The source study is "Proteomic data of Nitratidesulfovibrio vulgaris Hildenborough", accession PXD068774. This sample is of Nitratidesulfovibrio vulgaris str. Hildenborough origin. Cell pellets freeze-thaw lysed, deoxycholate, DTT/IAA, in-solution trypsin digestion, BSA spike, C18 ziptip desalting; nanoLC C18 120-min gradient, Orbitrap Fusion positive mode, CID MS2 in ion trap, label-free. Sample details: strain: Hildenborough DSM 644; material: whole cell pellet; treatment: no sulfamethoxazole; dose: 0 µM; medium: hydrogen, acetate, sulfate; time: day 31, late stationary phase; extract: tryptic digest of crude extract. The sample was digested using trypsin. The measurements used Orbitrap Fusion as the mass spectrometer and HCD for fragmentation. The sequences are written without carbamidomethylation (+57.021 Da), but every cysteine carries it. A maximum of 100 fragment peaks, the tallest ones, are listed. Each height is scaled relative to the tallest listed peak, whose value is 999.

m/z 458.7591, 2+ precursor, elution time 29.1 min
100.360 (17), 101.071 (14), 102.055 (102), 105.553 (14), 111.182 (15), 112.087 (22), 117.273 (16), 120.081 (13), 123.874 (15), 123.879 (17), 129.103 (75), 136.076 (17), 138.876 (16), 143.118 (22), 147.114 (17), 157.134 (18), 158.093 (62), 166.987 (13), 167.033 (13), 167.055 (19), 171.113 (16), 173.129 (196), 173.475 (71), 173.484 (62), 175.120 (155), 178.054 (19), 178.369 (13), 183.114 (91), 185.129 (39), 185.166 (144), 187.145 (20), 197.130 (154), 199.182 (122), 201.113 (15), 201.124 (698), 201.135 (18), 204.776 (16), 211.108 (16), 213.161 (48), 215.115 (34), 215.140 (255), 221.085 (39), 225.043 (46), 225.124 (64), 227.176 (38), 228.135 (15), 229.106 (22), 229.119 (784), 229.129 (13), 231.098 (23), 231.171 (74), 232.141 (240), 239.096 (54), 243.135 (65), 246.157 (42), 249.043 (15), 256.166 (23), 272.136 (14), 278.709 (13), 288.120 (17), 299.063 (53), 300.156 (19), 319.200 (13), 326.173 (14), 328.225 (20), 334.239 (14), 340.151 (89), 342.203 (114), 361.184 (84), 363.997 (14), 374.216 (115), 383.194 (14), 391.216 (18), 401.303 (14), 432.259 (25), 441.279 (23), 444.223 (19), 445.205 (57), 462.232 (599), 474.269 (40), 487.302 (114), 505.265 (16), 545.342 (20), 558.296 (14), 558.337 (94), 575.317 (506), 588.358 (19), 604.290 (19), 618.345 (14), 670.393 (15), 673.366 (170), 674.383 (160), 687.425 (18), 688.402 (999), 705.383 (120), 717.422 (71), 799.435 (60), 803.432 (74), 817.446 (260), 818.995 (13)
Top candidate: VELITEGR (99%)
Modifications: none
Share of listed intensity explained: 66%
Cleavages seen: 7 of 7
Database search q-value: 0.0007
Source protein: Large ribosomal subunit protein bL19 (rplS, Q72DU4)
Taxon: Nitratidesulfovibrio vulgaris
Observed mass: 915.504 Da
Residues the ladder does not order: none
Matched peaks: 102.055 [immonium E], 112.087 [immonium R-17], 158.093 [y1-17], 175.120 [y1], 187.145 [int IT-28], 197.130 [int IT-18], 199.182 [int LI-28], 201.124 [a2], 211.108 [b2-18], 215.115 [y2-17], 215.140 [int IT], 225.124 [int EL-18], 227.176 [int LI], 229.119 [b2], 231.098 [int TE], 232.141 [y2], 243.135 [int EL], 288.120 [int TEG], 328.225 [int LIT], 342.203 [b3], 361.184 [y3], 444.223 [y4-18], 445.205 [y4-17], 462.232 [y4], 558.296 [y5-17], 575.317 [y5], 670.393 [y6-18], 688.402 [y6], 799.435 [y7-18], 817.446 [y7]